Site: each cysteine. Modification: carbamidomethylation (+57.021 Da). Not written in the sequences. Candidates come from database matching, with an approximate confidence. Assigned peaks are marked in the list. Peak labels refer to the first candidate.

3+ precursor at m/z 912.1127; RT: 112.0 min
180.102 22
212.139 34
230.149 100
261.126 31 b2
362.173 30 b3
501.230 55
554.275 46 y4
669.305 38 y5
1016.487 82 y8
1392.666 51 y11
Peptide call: IM(+15.99)TLVDPNGQGTVTFQSFIDFMTR (prob. 90%)
Elemental formula: C121H188N30O38S2
Calculated monoisotopic mass: 2733.3142 Da
Cleavages seen: 6 of 23
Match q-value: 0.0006
From protein: Alpha-actinin-2 (Actn2, Q9JI91)
Residues: 797-820
Measured neutral mass: 2733.316 Da
Order not fixed by the main ion series: I1-M2, L4-V13, T14-Q16, S17-I19, F21-R24

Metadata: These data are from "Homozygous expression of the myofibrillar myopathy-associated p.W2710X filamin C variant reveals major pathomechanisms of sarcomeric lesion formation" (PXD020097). This sample is of Mus musculus origin. Recorded for this sample: material: soleus muscle fiber sarcoplasm, laser-microdissected; extract: tryptic digest. The protein sample was treated with trypsin for digestion. The instrument used was Q Exactive.